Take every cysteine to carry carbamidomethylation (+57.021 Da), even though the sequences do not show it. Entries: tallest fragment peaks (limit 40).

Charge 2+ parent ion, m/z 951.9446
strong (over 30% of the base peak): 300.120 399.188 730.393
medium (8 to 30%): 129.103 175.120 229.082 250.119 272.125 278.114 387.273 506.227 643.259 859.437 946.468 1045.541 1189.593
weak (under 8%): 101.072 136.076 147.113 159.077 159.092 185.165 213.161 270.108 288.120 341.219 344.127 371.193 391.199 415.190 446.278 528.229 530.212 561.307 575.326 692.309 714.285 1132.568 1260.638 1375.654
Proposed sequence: (+42.01)-ADAVEDAGSVSEPMDLVR, 99%
Modifications: acetylation on the N-terminus
Theoretical neutral mass: 1901.8677 Da
Matched intensity: 74%
Bond coverage: 13 of 17
Organism: Neurospora crassa
Precursor neutral mass: 1901.875 Da
Order not fixed by the main ion series: A1-D2, P13-D15, L16-V17
Peak identities: 175.120 y1 | 185.165 internal-LV-CO | 213.161 internal-LV | 229.082 b2 | 272.125 a3 | 300.120 b3 | 344.127 internal-PMD | 371.193 a4 | 387.273 y3 | 399.188 b4 | 528.229 b5 | 643.259 b6 | 730.393 y6 | 859.437 y7 | 946.468 y8 | 1045.541 y9 | 1132.568 y10 | 1189.593 y11 | 1260.638 y12 | 1375.654 y13

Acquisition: Organism of origin: Neurospora crassa. Sample details: strain: FGSC 2489; genotype: wild type; medium: Vogel's salts, pre-grown on 2% sucrose; treatment: cellobiose; dose: 0.5%; time: 2 minute. Proteolytic enzyme: trypsin. Mass spectrometer: Q Exactive.